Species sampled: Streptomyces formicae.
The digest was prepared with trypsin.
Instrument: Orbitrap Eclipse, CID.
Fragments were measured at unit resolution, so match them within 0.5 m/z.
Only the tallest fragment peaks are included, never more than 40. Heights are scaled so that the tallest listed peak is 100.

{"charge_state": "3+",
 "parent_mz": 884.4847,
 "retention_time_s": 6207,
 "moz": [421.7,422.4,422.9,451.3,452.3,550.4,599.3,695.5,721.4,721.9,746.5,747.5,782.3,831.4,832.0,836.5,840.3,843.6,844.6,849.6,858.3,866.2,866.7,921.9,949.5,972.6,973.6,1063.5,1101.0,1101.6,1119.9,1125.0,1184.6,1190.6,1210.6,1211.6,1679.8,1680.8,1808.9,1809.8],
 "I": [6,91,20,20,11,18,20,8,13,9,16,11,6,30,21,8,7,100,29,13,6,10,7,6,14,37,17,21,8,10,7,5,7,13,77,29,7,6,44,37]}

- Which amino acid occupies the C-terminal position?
  Lysine, i.e. K.

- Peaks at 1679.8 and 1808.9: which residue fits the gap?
  Observed difference: 129.1. Matching residue: glutamate (E). Residue mass: 129.0.

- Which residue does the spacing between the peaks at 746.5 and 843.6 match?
  The gap comes to 97.1. The residue that fits is proline (P), residue mass 97.1.

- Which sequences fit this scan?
  (+304.21)-TDEWINFPWSVEPPVVK(+304.21) (prob. 99%)

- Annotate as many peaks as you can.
  422.4 = y5++, 451.3 = y1, 550.4 = y2, 721.4 = y10++, 746.5 = y4, 831.4 = b11-H2O++, 836.5 = b4, 840.3 = b11++, 843.6 = y5, 844.6 = y5 iso1, 949.5 = b5, 972.6 = y6, 973.6 = y6 iso1, 1063.5 = b6, 1101.6 = b16++, 1210.6 = b7, 1211.6 = b7 iso1, 1679.8 = b11, 1680.8 = b11 iso1, 1808.9 = b12, 1809.8 = b12 iso1

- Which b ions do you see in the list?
  b4, b5, b6, b7, b11, b12 and b16.